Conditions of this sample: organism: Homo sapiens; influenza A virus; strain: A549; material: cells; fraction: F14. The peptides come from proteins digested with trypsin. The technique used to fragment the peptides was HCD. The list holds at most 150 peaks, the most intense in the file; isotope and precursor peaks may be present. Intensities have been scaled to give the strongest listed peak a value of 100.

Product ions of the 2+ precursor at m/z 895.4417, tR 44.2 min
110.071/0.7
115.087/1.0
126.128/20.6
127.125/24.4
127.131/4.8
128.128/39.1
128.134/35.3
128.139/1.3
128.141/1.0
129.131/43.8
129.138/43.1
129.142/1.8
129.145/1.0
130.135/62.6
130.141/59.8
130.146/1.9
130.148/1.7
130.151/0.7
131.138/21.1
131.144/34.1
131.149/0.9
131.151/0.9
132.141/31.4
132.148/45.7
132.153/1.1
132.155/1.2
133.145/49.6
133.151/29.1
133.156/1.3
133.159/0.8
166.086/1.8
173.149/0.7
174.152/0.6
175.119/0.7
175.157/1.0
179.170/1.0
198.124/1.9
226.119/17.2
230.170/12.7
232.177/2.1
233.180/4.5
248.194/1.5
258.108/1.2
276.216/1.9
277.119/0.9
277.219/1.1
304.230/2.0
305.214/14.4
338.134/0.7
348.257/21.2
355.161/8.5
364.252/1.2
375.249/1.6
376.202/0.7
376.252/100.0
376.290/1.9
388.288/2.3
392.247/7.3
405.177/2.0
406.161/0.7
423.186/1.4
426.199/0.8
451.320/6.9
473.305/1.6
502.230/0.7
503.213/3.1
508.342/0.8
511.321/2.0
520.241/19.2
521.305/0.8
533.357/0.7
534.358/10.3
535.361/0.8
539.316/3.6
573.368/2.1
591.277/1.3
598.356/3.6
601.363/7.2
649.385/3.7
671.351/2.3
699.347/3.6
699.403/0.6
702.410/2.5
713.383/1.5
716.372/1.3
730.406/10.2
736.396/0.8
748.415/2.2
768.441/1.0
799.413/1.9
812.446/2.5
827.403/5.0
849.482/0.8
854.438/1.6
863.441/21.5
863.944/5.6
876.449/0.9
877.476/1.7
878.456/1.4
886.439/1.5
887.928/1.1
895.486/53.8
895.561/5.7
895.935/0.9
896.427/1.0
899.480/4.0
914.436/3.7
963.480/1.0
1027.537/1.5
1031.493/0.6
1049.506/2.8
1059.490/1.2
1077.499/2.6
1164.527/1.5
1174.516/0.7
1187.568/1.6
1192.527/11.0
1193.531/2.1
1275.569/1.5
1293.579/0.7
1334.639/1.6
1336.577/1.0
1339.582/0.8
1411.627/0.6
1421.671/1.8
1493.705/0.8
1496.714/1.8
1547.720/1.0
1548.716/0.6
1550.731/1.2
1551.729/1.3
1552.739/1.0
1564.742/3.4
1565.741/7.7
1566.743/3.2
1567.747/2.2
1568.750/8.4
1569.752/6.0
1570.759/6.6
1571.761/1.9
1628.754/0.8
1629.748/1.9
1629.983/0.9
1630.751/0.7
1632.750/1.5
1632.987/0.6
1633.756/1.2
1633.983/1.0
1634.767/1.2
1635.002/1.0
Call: [TMTpro]-SFC[Carbamidomethyl]QSYDM[Oxidation]K[TMTpro] [0.90]
Modifications: a TMTpro tag on the N-terminus, carbamidomethylation on C3, oxidation on M8 and a TMTpro tag on K9
Mass error: +0.9 ppm
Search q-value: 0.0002
Observed mass: 1788.869 Da
Residues whose order the peaks leave open: none
Interpreted peaks: 126.128 [reporter] | 127.125 [reporter] | 127.131 [reporter] | 128.128 [reporter] | 128.134 [reporter] | 128.139 [reporter] | 128.141 [reporter] | 129.131 [reporter] | 129.138 [reporter] | 129.142 [reporter] | 129.145 [reporter] | 130.135 [reporter] | 130.141 [reporter] | 130.146 [reporter] | 130.148 [reporter] | 131.138 [reporter] | 131.144 [reporter] | 131.149 [reporter] | 131.151 [reporter] | 132.141 [reporter] | 132.148 [reporter] | 132.153 [reporter] | 132.155 [reporter] | 133.145 [reporter] | 133.151 [reporter] | 133.156 [reporter] | 305.214 [cleaved tag] | 364.252 [a1] | 392.247 [b1] | 451.320 [y1] | 511.321 [a2] | 521.305 [b2-H2O] | 534.358 [y2-CH4SO] | 535.361 [y2-CH4SO M+1] | 539.316 [b2] | 598.356 [y2] | 649.385 [y3-CH4SO] | 671.351 [a3] | 699.347 [b3] | 713.383 [y3] | 799.413 [a4] | 812.446 [y4-CH4SO] | 827.403 [b4] | 863.441 [prec-CH4SO(2+)] | 863.944 [prec-CH4SO(2+) M+1] | 876.449 [y4] | 886.439 [prec-H2O(2+)] | 899.480 [y5-CH4SO] | 914.436 [b5] | 963.480 [y5] | 1027.537 [y6-CH4SO] | 1049.506 [a6] | 1059.490 [b6-H2O] | 1077.499 [b6] | 1164.527 [a7] | 1174.516 [b7-H2O] | 1187.568 [y7-CH4SO] | 1192.527 [b7] | 1193.531 [b7 M+1] | 1275.569 [b8-CH4SO] | 1334.639 [y8-CH4SO]